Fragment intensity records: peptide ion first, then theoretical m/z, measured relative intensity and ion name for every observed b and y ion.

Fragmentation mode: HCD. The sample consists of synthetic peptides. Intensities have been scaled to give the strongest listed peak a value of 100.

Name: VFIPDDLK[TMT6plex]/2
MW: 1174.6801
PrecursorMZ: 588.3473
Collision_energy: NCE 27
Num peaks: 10
247.14 73 b2+
360.23 13 b3+
376.28 10 y1+
408.74 100 y5++
465.28 28 y6++
489.36 7 y2+
604.39 7 y3+
719.41 6 y4+
816.47 91 y5+
929.55 4 y6+

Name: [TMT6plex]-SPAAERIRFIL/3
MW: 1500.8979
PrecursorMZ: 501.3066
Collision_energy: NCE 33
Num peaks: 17
132.10 57 y1+
245.19 13 y2+
317.20 47 b1+
409.27 100 y6++
421.24 43 b6++
473.80 8 y7++
477.78 8 b7++
485.29 77 b3+
509.31 6 y8++
544.83 4 y9++
548.36 19 y4+
555.83 11 b8++
556.33 53 b4+
593.36 42 y10++
629.37 4 b9++
661.44 30 y5+
685.37 28 b5+

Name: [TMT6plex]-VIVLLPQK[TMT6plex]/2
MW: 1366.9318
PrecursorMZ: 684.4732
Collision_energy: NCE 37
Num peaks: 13
329.24 37 b1+
376.28 19 y1+
442.32 34 b2+
504.33 4 y2+
541.39 40 b3+
601.39 100 y3+
654.48 50 b4+
714.47 24 y4+
767.56 33 b5+
827.56 16 y5+
926.62 12 y6+
992.67 1 b7+
1039.71 13 y7+